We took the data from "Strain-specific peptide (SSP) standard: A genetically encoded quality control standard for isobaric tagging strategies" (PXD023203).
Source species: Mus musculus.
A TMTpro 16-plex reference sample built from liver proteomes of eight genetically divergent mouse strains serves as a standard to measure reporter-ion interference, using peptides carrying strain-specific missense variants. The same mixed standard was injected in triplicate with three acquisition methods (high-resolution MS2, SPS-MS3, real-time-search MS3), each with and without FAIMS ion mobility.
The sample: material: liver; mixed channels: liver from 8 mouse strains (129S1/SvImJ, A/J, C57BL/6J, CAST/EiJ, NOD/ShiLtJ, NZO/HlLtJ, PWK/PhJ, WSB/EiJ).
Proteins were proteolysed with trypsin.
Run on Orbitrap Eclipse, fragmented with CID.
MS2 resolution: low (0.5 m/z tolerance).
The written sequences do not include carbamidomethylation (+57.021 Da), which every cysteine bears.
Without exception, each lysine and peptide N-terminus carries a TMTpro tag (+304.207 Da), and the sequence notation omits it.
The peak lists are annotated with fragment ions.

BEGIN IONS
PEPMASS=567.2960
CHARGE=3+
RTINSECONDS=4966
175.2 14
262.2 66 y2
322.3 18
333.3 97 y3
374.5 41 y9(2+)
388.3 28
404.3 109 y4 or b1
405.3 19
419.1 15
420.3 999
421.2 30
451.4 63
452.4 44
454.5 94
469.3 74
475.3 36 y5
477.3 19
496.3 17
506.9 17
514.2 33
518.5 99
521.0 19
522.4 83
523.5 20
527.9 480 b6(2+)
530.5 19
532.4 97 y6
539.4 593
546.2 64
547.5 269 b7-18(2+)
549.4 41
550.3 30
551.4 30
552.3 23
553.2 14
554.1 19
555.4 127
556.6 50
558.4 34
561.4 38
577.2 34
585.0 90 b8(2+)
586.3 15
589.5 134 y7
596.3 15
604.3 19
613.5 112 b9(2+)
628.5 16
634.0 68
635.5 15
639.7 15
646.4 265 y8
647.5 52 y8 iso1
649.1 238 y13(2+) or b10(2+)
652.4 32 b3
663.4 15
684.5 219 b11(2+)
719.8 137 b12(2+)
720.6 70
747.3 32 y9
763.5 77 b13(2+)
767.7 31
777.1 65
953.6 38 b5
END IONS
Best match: VFTS[Formyl]WTGGGAAASR
Reliability: medium, 75%
Alternatives: VFT[Formyl]SWTGGGAAASR, very low, 10%
Same sequence; the site is what is uncertain.
Organism: Achromobacter lyticus
Measured neutral mass: 1698.866 Da